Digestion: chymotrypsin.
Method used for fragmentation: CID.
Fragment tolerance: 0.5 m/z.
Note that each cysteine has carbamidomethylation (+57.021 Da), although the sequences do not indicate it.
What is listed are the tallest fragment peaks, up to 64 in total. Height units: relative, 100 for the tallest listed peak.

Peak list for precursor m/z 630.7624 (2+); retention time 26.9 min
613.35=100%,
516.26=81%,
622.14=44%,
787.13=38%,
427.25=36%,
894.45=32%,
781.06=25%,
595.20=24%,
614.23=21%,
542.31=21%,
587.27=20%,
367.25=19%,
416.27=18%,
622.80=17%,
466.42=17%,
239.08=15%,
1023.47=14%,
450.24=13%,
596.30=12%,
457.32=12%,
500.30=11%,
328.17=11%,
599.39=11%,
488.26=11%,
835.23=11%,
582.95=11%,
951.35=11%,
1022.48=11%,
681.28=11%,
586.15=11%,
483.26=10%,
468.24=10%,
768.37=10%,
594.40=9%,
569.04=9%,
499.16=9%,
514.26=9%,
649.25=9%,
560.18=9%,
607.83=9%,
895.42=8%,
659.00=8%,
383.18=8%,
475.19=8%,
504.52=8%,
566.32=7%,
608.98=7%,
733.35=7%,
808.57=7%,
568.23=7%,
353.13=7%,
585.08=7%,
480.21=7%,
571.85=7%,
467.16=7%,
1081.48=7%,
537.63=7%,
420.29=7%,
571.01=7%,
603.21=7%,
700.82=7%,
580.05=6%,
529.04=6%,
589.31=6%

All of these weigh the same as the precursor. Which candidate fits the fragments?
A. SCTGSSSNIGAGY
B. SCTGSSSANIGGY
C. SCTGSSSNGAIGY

Candidate A, SCTGSSSNIGAGY.

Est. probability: 99%
Interpreted peaks: 239.08 (y(2)) | 367.25 (y(4)) | 480.21 (y(5)) | 594.40 (y(6)) | 681.28 (y(7)) | 768.37 (y(8)) | 580.05 (b(6)) | 894.45 (b(9)) | 951.35 (b(10)) | 1022.48 (b(11)) | 475.19 (b(5)-H2O) | 649.25 (b(7)-H2O) | 622.14 (precursor-H2O²⁺) | 895.42 (b(9) iso1)